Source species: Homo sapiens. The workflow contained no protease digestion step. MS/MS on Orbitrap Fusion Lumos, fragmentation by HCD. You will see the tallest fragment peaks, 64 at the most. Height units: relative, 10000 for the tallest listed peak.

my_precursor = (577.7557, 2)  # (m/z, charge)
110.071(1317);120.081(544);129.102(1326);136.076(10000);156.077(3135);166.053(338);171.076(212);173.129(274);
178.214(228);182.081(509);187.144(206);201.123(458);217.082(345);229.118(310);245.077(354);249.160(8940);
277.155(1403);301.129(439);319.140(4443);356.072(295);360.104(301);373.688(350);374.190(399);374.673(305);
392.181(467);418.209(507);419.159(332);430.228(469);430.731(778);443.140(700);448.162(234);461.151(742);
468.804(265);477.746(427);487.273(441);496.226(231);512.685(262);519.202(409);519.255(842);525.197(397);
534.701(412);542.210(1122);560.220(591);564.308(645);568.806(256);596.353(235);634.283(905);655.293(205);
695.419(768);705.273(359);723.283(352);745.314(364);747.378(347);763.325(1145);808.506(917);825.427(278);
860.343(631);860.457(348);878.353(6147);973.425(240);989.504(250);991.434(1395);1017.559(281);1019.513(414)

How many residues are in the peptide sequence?
The peptide has 9 residues.

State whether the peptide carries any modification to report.
No, there is none to report.

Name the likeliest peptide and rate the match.
YLDEDTVYH
Reliability: confident

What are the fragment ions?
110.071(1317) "H immonium";120.081(544) "unknown";129.102(1326) "unknown";136.076(10000) "Y immonium";156.077(3135) "y1";166.053(338) "unknown";171.076(212) "unknown";173.129(274) "internal TV-CO";
178.214(228) "unknown";182.081(509) "unknown";187.144(206) "unknown";201.123(458) "internal TV";217.082(345) "internal DT";229.118(310) "internal LD";245.077(354) "internal DE";249.160(8940) "a2";
277.155(1403) "b2";301.129(439) "y2-H2O";319.140(4443) "y2";356.072(295) "unknown";360.104(301) "internal DED";373.688(350) "unknown";374.190(399) "unknown";374.673(305) "unknown";
392.181(467) "b3";418.209(507) "y3";419.159(332) "unknown";430.228(469) "unknown";430.731(778) "unknown";443.140(700) "unknown";448.162(234) "unknown";461.151(742) "internal DEDT";
468.804(265) "unknown";477.746(427) "unknown";487.273(441) "unknown";496.226(231) "y8++";512.685(262) "unknown";519.202(409) "unknown";519.255(842) "y4";525.197(397) "unknown";
534.701(412) "unknown";542.210(1122) "unknown";560.220(591) "unknown";564.308(645) "unknown";568.806(256) "unknown";596.353(235) "unknown";634.283(905) "y5";655.293(205) "unknown";
695.419(768) "unknown";705.273(359) "unknown";723.283(352) "unknown";745.314(364) "y6-H2O";747.378(347) "unknown";763.325(1145) "y6";808.506(917) "unknown";825.427(278) "unknown";
860.343(631) "y7-H2O";860.457(348) "unknown";878.353(6147) "y7";973.425(240) "y8-H2O";989.504(250) "unknown";991.434(1395) "y8";1017.559(281) "unknown";1019.513(414) "unknown"

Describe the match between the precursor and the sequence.
Computed m/z 577.7537, giving +3.5 ppm error.

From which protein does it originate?
S-adenosylmethionine synthase isoform type-1 (MAT1A, Q00266), residues 235 to 243.